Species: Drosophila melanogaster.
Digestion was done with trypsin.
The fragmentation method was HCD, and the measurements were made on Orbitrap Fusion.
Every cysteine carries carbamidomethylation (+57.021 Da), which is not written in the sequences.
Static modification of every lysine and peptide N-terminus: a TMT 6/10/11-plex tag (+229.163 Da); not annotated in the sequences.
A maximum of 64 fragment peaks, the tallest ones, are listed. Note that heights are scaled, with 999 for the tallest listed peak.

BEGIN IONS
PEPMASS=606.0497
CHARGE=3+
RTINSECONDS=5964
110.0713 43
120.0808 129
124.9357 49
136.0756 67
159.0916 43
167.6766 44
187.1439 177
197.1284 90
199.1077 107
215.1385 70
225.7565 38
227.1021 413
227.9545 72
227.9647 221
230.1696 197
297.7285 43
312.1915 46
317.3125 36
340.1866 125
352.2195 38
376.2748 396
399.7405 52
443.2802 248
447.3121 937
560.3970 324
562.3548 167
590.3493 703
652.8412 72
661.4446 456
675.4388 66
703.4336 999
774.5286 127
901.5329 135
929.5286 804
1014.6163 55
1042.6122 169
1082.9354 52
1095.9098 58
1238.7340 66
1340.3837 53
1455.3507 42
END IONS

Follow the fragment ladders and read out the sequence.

Since the precursor at m/z 606.0497 has charge 3+, its neutral mass is 1815.127 Da.

From a start of water plus a proton (19.018), the y ions read from the C-terminal end:
y1 376.2748: +357.2570 = K(+229.16)
y2 447.3121: +71.0373 = A
y3 560.3970: +113.0849 = L/I
y4 661.4446: +101.0476 = T
y5 774.5286: +113.0840 = L/I
From the final y ion to the full peptide (MH+): 1041.61 = an unread stretch

Reading from the N-terminal end, the b series starts at a proton (1.007):
b2 443.2802: +442.2729 = a gap (could be G + R, or N + V, after taking off the terminal +229.16, in either order)
b3 590.3493: +147.0691 = F
b4 703.4336: +113.0843 = L/I
b6 929.5286: +226.0950 = a gap (could be E + P, in either order)
b7 1042.6122: +113.0836 = L/I

Putting the steps together: <442.2729>FL<226.0950>LLTLAK. This is not a full sequence. Each L may be isoleucine.

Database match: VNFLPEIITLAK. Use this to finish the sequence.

442.2729 = [TMT6plex]-VN (calculated 442.274)
226.0950 = PE (calculated 226.095)
Total: 1815.128 Da calculated, 1815.127 Da from the precursor.

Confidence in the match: 0.99
Matched peaks:
376.2748 → y1
447.3121 → y2
560.3970 → y3
661.4446 → y4
774.5286 → y5
443.2802 → b2
590.3493 → b3
703.4336 → b4
929.5286 → b6
1042.6122 → b7
1238.7340 → b9-H2O
562.3548 → a3
675.4388 → a4
901.5329 → a6
1014.6163 → a7
187.1439 → int IT-CO
197.1284 → int IT-H2O
199.1077 → int PE-CO
215.1385 → int IT
227.1021 → int PE
340.1866 → int LPE
120.0808 → F immonium
230.1696 → tag ion